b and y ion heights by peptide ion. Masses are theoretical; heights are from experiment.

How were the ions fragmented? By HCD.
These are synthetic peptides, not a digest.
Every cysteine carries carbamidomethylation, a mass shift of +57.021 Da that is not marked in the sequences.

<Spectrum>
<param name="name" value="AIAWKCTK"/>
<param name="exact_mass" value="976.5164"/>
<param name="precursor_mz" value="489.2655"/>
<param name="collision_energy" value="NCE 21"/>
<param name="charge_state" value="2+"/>
<mz>147.113 185.128 256.166 361.686 397.205 408.191 442.245 453.747 536.286 722.365 793.403</mz>
<intensity>26 47 16 6 100 13 5 17 18 37 92</intensity>
<ann>"y1" "b2" "b3" "y5++" "y6++" "y3" "b4" "y7++" "y4" "y5" "y6"</ann>
</Spectrum>

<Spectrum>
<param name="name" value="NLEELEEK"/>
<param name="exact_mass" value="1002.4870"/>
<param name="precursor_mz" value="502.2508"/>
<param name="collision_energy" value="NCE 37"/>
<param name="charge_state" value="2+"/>
<mz>147.113 228.134 276.155 357.177 405.198 486.219 518.282 647.325 776.367 889.451</mz>
<intensity>73 48 100 17 61 3 74 62 87 8</intensity>
<ann>"y1" "b2" "y2" "b3" "y3" "b4" "y4" "y5" "y6" "y7"</ann>
</Spectrum>

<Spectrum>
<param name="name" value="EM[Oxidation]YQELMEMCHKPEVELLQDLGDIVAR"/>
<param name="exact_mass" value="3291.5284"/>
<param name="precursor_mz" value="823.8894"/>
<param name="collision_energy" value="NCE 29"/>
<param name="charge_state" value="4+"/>
<mz>175.119 246.156 277.085 345.224 372.224 440.149 458.309 493.767 550.309 568.207 573.336 630.357 694.288 697.250 731.982 743.441 769.677 810.334 812.363 850.706 858.468 941.374 986.527 1006.157 1016.467 1040.928 1097.470 1099.611 1154.012 1218.041 1275.555 1418.121</mz>
<intensity>6 7 11 17 3 3 20 7 3 1 18 100 2 2 3 26 1 3 1 4 54 2 32 4 4 4 6 6 5 2 6 2</intensity>
<ann>"y1" "y2" "b2" "y3" "y7++" "b3" "y4" "y9++" "y10++" "b4" "y5" "y6" "b16+++" "b5" "b17+++" "y7" "b18+++" "b6" "b19+++" "b20+++" "y8" "b7" "y9" "y25+++" "b25+++" "b16++" "b17++" "y10" "b18++" "b19++" "b20++" "b23++"</ann>
</Spectrum>

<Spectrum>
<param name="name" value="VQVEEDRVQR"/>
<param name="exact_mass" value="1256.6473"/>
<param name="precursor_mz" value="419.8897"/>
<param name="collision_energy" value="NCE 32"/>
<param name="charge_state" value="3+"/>
<mz>175.119 228.134 279.677 303.178 327.203 337.191 401.712 402.246 466.233 515.767 558.347 579.797 585.288 673.374 802.417 856.416 931.459</mz>
<intensity>12 13 18 3 1 14 12 2 21 100 2 36 1 1 1 3 1</intensity>
<ann>"y1" "b2" "y4++" "y2" "b3" "y5++" "y6++" "y3" "y7++" "y8++" "y4" "y9++" "b5" "y5" "y6" "b7" "y7"</ann>
</Spectrum>

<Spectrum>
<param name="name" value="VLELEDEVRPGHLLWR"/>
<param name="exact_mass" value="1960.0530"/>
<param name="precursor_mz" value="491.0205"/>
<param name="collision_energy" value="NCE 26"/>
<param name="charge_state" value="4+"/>
<mz>175.119 213.160 342.202 361.198 378.561 439.753 459.918 474.282 502.932 517.804 540.627 567.338 583.641 587.366 621.336 631.859 689.373 753.894 810.436 874.958 878.500</mz>
<intensity>2 36 5 4 1 5 7 10 12 14 38 26 27 12 25 24 79 100 61 15 4</intensity>
<ann>"y1" "b2" "b3" "y2" "y9+++" "y7++" "y11+++" "y3" "y12+++" "y8++" "y13+++" "y9++" "y14+++" "y4" "y15+++" "y10++" "y11++" "y12++" "y13++" "y14++" "y7"</ann>
</Spectrum>

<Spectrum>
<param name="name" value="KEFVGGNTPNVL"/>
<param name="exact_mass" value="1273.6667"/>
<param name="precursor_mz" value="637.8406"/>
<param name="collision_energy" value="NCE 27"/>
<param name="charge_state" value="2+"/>
<mz>132.102 231.170 258.145 345.213 405.213 417.211 442.266 465.738 504.282 522.759 543.314 561.303 572.293 618.325 714.378 732.367 771.400 833.415 870.468 930.468 1017.536 1044.511 1143.579</mz>
<intensity>6 16 5 1 10 5 33 3 24 36 5 5 48 3 1 10 6 73 3 2 1 100 10</intensity>
<ann>"y1" "y2" "b2" "y3" "b3" "b8++" "y4" "b9++" "b4" "b10++" "y5" "b5" "b11++" "b6" "y7" "b7" "y8" "b8" "y9" "b9" "y10" "b10" "b11"</ann>
</Spectrum>

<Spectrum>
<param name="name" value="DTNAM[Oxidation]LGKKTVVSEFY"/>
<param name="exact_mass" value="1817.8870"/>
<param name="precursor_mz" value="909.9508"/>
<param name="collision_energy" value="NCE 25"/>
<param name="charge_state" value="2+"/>
<mz>182.081 217.082 329.150 331.125 402.162 458.192 545.224 549.197 588.308 637.842 644.293 662.281 681.358 709.373 745.880 801.913 819.414 852.437 972.504 1157.620 1175.609 1270.704 1274.677</mz>
<intensity>22 18 68 18 33 6 25 23 13 33 16 20 13 9 75 21 100 44 11 22 13 9 43</intensity>
<ann>"y1" "b2" "y2" "b3" "b4" "y3" "y4" "b5" "b11++" "b12++" "y5" "b6" "b13++" "y12++" "b14++" "y14++" "b15++" "y15++" "y8" "y10" "b11" "y11" "b12"</ann>
</Spectrum>

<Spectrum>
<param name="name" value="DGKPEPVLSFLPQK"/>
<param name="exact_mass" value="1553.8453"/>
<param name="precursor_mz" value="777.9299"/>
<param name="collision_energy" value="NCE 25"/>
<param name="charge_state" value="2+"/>
<mz>147.113 275.171 301.151 372.224 398.203 485.308 514.811 527.246 592.322 627.858 632.377 691.906 719.409 720.417 723.367 832.493 836.451 923.483 1028.614 1070.552 1183.636 1254.709 1408.747</mz>
<intensity>11 3 48 92 5 12 10 30 2 23 5 12 16 59 5 9 10 2 44 9 45 100 3</intensity>
<ann>"y1" "y2" "b3" "y3" "b4" "y4" "y9++" "b5" "b11++" "y11++" "y5" "y12++" "y6" "y13++" "b7" "y7" "b8" "b9" "y9" "b10" "b11" "y11" "b13"</ann>
</Spectrum>

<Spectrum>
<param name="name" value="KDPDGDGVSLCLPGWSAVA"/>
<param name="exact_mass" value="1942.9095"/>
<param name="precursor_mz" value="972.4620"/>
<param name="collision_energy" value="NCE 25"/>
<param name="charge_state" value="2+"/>
<mz>189.123 244.129 260.160 347.193 456.209 513.230 533.272 572.751 590.293 628.257 629.293 677.819 685.279 687.346 706.330 784.347 799.369 800.430 842.885 871.379 878.404 927.938 960.461 984.463 1073.545 1144.494 1160.577 1257.578 1354.631 1411.652 1488.715 1597.732 1684.764 1700.795 1755.801</mz>
<intensity>10 5 2 4 6 3 2 1 1 9 6 4 2 75 6 25 18 10 14 11 17 9 2 14 1 16 2 100 2 11 1 8 2 1 2</intensity>
<ann>"y2" "b2" "y3" "y4" "b4" "b5" "y5" "b11++" "y6" "b6" "b12++" "b13++" "b7" "y7" "b14++" "b8" "b15++" "y8" "b16++" "b9" "b17++" "b18++" "y9" "b10" "y10" "b11" "y11" "b12" "b13" "b14" "y15" "b15" "b16" "y17" "b17"</ann>
</Spectrum>

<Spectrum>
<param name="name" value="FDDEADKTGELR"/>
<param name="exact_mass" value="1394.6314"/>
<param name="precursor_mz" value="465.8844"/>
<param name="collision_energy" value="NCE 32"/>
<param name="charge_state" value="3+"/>
<mz>175.119 263.103 288.203 352.208 409.722 417.246 445.241 474.267 509.762 567.275 575.315 624.789 703.410 818.437 889.474</mz>
<intensity>35 17 33 6 8 21 32 29 15 67 42 100 18 28 8</intensity>
<ann>"y1" "b2" "y2" "y6++" "y7++" "y3" "y8++" "y4" "y9++" "y10++" "y5" "y11++" "y6" "y7" "y8"</ann>
</Spectrum>

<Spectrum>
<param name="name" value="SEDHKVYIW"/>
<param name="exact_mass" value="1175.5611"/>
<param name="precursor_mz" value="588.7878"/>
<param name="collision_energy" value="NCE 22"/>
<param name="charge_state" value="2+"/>
<mz>205.097 217.082 318.181 332.109 423.237 430.201 469.168 480.751 481.245 486.743 545.272 597.263 696.331 708.408 845.467 859.394 960.494 972.479</mz>
<intensity>59 7 18 4 7 6 5 22 11 100 3 6 12 5 4 22 6 58</intensity>
<ann>"y1" "b2" "y2" "b3" "y6++" "b7++" "b4" "y7++" "y3" "b8++" "y8++" "b5" "b6" "y5" "y6" "b7" "y7" "b8"</ann>
</Spectrum>